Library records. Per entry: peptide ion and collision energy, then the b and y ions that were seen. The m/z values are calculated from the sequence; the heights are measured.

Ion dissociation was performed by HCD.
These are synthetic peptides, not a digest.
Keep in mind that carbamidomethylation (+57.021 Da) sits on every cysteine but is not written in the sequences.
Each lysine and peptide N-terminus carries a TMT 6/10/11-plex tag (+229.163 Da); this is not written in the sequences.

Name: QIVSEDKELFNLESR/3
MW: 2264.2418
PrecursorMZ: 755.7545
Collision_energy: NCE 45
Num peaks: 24
120.081 21 Imm-F
175.119 39 y(1)
262.151 66 y(2)
358.229 100 b(1)
391.194 6 y(3)
471.313 45 b(2)
504.278 6 y(4)
570.381 23 b(3)
618.321 8 y(5)
629.874 8 b(7)^2
657.413 9 b(4)
682.890 6 y(9)^2
694.395 23 b(8)^2
750.937 7 b(9)^2
765.389 10 y(6)
786.456 5 b(5)
824.472 3 b(10)^2
848.441 2 y(12)^2
878.473 13 y(7)
881.493 4 b(11)^2
901.483 17 b(6)
1002.556 3 b(13)^2
1007.516 5 y(8)
1364.774 2 y(9)

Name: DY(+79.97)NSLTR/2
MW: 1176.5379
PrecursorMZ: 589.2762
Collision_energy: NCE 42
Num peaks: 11
175.119 100 y(1)
276.167 20 y(2)
345.197 34 b(1)
389.251 7 y(3)
476.283 9 y(4)
588.227 14 b(2)
590.326 6 y(5)
702.270 29 b(3)
789.302 36 b(4)
833.355 23 y(6)
902.386 8 b(5)

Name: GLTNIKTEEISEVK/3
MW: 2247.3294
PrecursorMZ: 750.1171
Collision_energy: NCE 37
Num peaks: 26
287.192 28 b(1)
376.276 99 y(1)
400.276 28 b(2)
475.344 56 y(2)
501.323 18 b(3)
543.358 50 b(6)^2
593.882 25 b(7)^2
604.387 20 y(3)
615.366 37 b(4)
658.403 57 b(8)^2
691.419 68 y(4)
722.924 100 b(9)^2
728.450 26 b(5)
760.950 17 y(9)^2
779.466 37 b(10)^2
804.503 34 y(5)
817.492 8 y(10)^2
822.982 25 b(11)^2
874.514 14 y(11)^2
887.504 49 b(12)^2
925.038 19 y(12)^2
933.545 23 y(6)
937.038 18 b(13)^2
981.580 5 y(13)^2
1062.588 13 y(7)
1163.636 20 y(8)

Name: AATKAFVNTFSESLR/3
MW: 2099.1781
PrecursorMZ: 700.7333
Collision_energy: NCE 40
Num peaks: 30
175.119 100 y(1)
288.203 13 y(2)
301.207 53 b(1)
372.244 34 b(2)
375.235 51 y(3)
415.779 35 b(4)^2
451.297 57 b(5)^2
473.292 16 b(3)
504.278 7 y(4)
524.831 74 b(6)^2
574.366 36 b(7)^2
591.310 14 y(5)
631.387 46 b(8)^2
681.911 23 b(9)^2
738.378 10 y(6)
755.445 6 b(10)^2
798.961 6 b(11)^2
814.454 2 y(12)^2
830.550 2 b(4)
839.426 10 y(7)
864.978 4 y(13)^2
900.496 5 y(14)^2
901.587 2 b(5)
953.469 16 y(8)
963.540 6 b(14)^2
1048.656 2 b(6)
1052.537 11 y(9)
1147.724 2 b(7)
1199.605 9 y(10)
1270.643 8 y(11)

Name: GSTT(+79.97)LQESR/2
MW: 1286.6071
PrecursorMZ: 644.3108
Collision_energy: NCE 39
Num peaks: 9
175.119 42 y(1)
262.151 100 y(2)
287.192 11 b(1)
374.224 15 b(2)
391.194 7 y(3)
475.271 12 b(3)
519.252 11 y(4)
632.336 38 y(5)
897.428 3 b(6)

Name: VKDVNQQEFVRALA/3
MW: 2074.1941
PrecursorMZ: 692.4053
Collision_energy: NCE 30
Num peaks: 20
203.139 3 y(2)
329.239 3 b(1)
343.752 7 b(2)^2
401.265 100 b(3)^2
430.277 7 y(4)
450.800 23 b(4)^2
467.261 3 y(8)^2
507.821 20 b(5)^2
571.850 23 b(6)^2
635.880 30 b(7)^2
676.414 17 y(6)
700.401 37 b(8)^2
773.935 17 b(9)^2
805.457 13 y(7)
823.469 10 b(10)^2
873.989 7 y(13)^2
933.515 10 y(8)
1061.574 7 y(9)
1175.617 7 y(10)
1274.685 17 y(11)

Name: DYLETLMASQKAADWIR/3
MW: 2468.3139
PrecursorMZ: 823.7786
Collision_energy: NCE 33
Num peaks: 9
175.119 33 y(1)
345.197 22 b(1)
474.282 78 y(3)
851.435 22 b(5)
860.474 11 y(13)^2
869.976 11 b(11)^2
998.527 100 b(14)^2
1063.069 11 y(16)^2
1148.108 11 b(16)^2

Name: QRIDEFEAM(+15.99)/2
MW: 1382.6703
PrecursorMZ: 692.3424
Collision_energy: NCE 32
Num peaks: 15
166.053 20 y(1)
237.090 12 y(2)
358.229 3 b(1)
371.724 51 b(4)^2
436.245 20 b(5)^2
509.780 14 b(6)^2
514.330 2 b(2)
574.301 100 b(7)^2
609.819 46 b(8)^2
627.414 2 b(3)
742.441 14 b(4)
871.484 10 b(5)
1018.552 8 b(6)
1147.594 29 b(7)
1218.632 10 b(8)

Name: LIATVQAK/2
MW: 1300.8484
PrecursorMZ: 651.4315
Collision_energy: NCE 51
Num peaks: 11
343.254 100 b(1)
376.276 21 y(1)
447.313 16 y(2)
456.338 46 b(2)
527.375 36 b(3)
575.371 8 y(3)
628.423 17 b(4)
674.440 3 y(4)
727.492 3 b(5)
775.488 1 y(5)
846.525 2 y(6)

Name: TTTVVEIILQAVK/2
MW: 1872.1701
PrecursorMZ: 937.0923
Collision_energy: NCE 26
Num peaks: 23
331.218 20 b(1)
376.276 100 y(1)
432.266 13 b(2)
475.344 41 y(2)
533.313 19 b(3)
546.381 54 y(3)
632.382 63 b(4)
674.440 49 y(4)
731.450 45 b(5)
787.524 56 y(5)
860.493 50 b(6)
900.608 44 y(6)
973.577 63 b(7)
1013.692 33 y(7)
1086.661 64 b(8)
1142.735 39 y(8)
1199.745 42 b(9)
1241.803 57 y(9)
1327.803 33 b(10)
1340.871 12 y(10)
1398.841 33 b(11)
1497.909 47 b(12)
1542.967 14 y(12)

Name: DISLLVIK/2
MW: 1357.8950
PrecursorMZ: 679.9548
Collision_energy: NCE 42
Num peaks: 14
345.197 100 b(1)
376.276 74 y(1)
458.281 33 b(2)
489.360 52 y(2)
545.313 61 b(3)
588.428 34 y(3)
658.397 66 b(4)
701.512 22 y(4)
771.481 73 b(5)
814.596 8 y(5)
870.550 36 b(6)
901.628 13 y(6)
983.634 8 b(7)
1014.712 6 y(7)

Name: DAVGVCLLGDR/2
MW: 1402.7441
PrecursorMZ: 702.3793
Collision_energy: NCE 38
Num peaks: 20
175.119 100 y(1)
290.146 3 y(2)
345.197 57 b(1)
347.167 10 y(3)
416.234 47 b(2)
460.251 8 y(4)
515.303 35 b(3)
572.324 39 b(4)
573.336 12 y(5)
671.393 46 b(5)
733.366 10 y(6)
831.423 39 b(6)
832.435 14 y(7)
889.456 26 y(8)
944.507 19 b(7)
988.524 14 y(9)
1057.591 7 b(8)
1059.562 38 y(10)
1114.613 3 b(9)
1229.640 11 b(10)